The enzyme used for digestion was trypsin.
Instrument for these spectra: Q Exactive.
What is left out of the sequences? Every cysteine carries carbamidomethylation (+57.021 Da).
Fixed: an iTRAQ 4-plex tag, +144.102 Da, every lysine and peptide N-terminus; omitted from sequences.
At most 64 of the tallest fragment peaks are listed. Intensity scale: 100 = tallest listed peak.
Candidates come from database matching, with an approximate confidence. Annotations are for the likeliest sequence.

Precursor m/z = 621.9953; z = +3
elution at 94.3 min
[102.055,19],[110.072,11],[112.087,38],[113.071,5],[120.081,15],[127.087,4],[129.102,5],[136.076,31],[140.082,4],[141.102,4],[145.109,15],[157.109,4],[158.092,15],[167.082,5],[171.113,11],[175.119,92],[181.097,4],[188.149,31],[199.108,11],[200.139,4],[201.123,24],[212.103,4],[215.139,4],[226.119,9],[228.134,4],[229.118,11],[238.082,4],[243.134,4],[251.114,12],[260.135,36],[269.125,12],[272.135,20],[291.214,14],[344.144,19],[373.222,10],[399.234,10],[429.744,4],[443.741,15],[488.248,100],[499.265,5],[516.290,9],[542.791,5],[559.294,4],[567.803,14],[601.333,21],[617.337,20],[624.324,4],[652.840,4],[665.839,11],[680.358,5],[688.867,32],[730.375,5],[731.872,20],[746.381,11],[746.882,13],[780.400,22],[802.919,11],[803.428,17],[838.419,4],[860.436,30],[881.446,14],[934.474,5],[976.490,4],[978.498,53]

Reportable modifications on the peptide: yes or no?
Yes, it bears deamidation on N1.

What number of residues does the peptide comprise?
A total of 14 residues.

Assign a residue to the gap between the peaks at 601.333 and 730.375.
The difference is 129.042, which corresponds to glutamate (E), residue mass 129.043.

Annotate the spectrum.
175.12 y1 +R
516.29 y4 +NLN
617.34 y5 +T
780.40 y6 +Y
881.45 y7 +T
978.50 y8 +P
567.80 y9^2 +R
688.87 y11^2 +IE
746.38 y12^2 +D
802.92 y13^2 +L
260.14 b1 +N(deam)
373.22 b2 +L
488.25 b3 +D
601.33 b4 +I
730.38 b5 +E
443.74 b6^2 +R
542.79 b8^2 +PT
624.32 b9^2 +Y
731.87 b11^2 +TN
157.11 y1-18
158.09 y1-17
272.14 y2-17
499.27 y4-17
559.29 y9-17^2
680.36 y11-17^2
665.84 b10-18^2
171.11 internal-PT-28
181.10 internal-PT-18
199.11 internal-PT
200.14 internal-NL-28
201.12 internal-LD-28
215.14 internal-IE-28
228.13 internal-NL
229.12 internal-LD
243.13 internal-IE
399.23 internal-IER
102.06 immonium E
112.09 immonium R-17
136.08 immonium Y
145.11 intact tag
746.88 y12^2 M+1

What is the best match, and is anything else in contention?
N(deam)LDIERPTYTNLNR
Assignment confidence: firm

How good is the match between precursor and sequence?
Referenced to the computed m/z of 621.9942, the error is +1.7 ppm.

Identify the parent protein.
Tubulin alpha-1A chain (Tuba1a, P68369), residues 216 to 229; the same sequence is also encoded elsewhere (other genes: 7).